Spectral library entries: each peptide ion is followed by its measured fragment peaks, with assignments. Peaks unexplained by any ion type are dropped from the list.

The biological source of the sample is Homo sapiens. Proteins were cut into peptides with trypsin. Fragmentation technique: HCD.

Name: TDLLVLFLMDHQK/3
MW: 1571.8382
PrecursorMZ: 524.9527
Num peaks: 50
120.081 44 imm(F)
185.165 53 LV-CO internal
189.087 47 a2
199.180 35 LL-CO internal
201.123 16 DL-CO internal
213.159 52 LV internal
217.082 80 b2
227.175 56 LL internal
229.118 22 DL internal
233.164 27 LF-CO internal
253.093 6 DH internal
257.160 6 y2-H2O
258.145 14 y2-NH3
261.159 19 LF internal
266.124 12 HQ internal
275.170 13 y2
312.155 7 b3-H2O
326.243 40 LLV internal
330.165 36 b3
342.202 25 DLL internal
360.227 10 VLF internal
374.243 10 LFL internal
381.151 6 DHQ internal
384.133 8 MDH internal
386.193 7 y6++
412.229 38 y3
441.270 12 DLLV internal
443.248 14 b4
459.728 19 y7++
473.312 8 LVLF internal
497.220 6 LMDH internal
512.192 9 MDHQ internal
516.269 25 y8++
527.257 29 y4
542.317 12 b5
565.804 21 y9++
622.348 13 y10++
640.286 8 y5-H2O
641.275 8 y5-NH3
655.398 6 b6
658.296 71 y5
678.889 11 y11++
753.367 6 y6-H2O
754.360 6 y6-NH3
771.379 83 y6
900.436 8 y7-H2O
918.448 100 y7
1013.523 6 y8-H2O
1031.532 66 y8
1130.600 26 y9
P(correct): 99%

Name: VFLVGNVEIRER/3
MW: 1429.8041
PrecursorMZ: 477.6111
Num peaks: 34
102.055 3 imm(E)
112.087 6 imm(R-NH3)
120.081 100 imm(F)
129.102 23 VG-CO internal
157.098 2 VG internal
158.092 3 y1-NH3
172.072 4 GN internal
175.119 28 y1
185.165 21 LV-CO internal
213.160 6 LV internal
219.149 52 a2
233.165 11 FL-CO internal
247.144 28 b2
261.160 6 FL internal
271.140 5 VGN internal
287.177 6 y4++
304.162 3 y2
360.228 3 b3
401.234 2 y6++
443.237 3 y3-NH3
458.254 3 y7++
486.765 31 y8++
536.300 49 y9++
556.321 4 y4-NH3
573.349 4 y4
584.327 3 y10-NH3++
592.842 72 y10++
666.376 22 y11++
685.362 8 y5-NH3
702.390 3 y5
784.429 2 y6-NH3
955.496 12 y8-NH3
972.523 6 y8
1054.567 3 y9-NH3
P(correct): 99%

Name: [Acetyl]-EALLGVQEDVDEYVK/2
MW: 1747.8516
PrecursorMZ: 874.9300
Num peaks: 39
101.071 7 imm(Q)
102.056 6 imm(E)
129.102 16 y1-H2O
130.086 10 y1-NH3
136.076 20 imm(Y)
144.065 6 a1
147.113 13 y1
171.113 4 LG internal
185.128 3 AL internal
199.180 4 LL-CO internal
215.103 27 a2
225.087 26 b2-H2O
227.175 4 LL internal
228.134 4 VQ internal
243.097 100 b2
245.076 6 ED internal
246.181 7 y2
258.108 4 QE internal
328.187 16 a3
338.171 16 b3-H2O
356.181 38 b3
373.135 5 QED internal
408.141 6 DEY internal
409.245 9 y3
451.256 4 b4-H2O
508.276 4 b5-H2O
520.276 4 y4-H2O
526.292 7 b5
538.287 10 y4
653.314 12 y5
752.387 8 y6
867.408 8 y7
996.453 8 y8
1106.497 5 y9-H2O
1107.483 8 y9-NH3
1124.512 7 y9
1223.570 4 y10
1280.596 17 y11
1393.679 6 y12
P(correct): 99%